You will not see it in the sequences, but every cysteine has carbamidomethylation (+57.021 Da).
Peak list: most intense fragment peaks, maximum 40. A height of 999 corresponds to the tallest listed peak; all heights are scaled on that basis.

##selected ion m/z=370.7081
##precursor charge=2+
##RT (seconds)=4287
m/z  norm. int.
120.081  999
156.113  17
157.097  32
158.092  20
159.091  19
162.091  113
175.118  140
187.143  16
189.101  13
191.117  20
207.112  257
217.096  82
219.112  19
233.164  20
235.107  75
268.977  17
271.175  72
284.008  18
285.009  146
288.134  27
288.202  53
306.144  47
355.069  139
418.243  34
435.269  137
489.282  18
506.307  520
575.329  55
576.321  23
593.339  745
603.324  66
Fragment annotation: immonium F (120.081), y5+ (593.339), y4+ (506.307), a2+ (207.112), y1+ (175.118), y3+ (435.269), b2-H2O+ (217.096), b2+ (235.107), y2-NH3+ (271.175), y5-H2O+ (575.329), y2+ (288.202), b3+ (306.144), y3-NH3+ (418.243), b3-H2O+ (288.134), y1-NH3+ (158.092), internal-AF-CO (191.117), internal-AF (219.112), y4-NH3+ (489.282)
Top candidate: FSAFLR, secure, 99%
Modified residues: none; Chemical formula: C36H53N9O8; Calculated monoisotopic mass: 739.4017 Da; Matched intensity: 84%; Backbone bonds with an ion: 5 of 5; Protein's organism: Homo sapiens; Observed mass: 739.402 Da; Residues whose order the peaks leave open: none

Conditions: Taxon: Homo sapiens. The protein sample was treated with trypsin for digestion. Tandem mass spectra were obtained by HCD.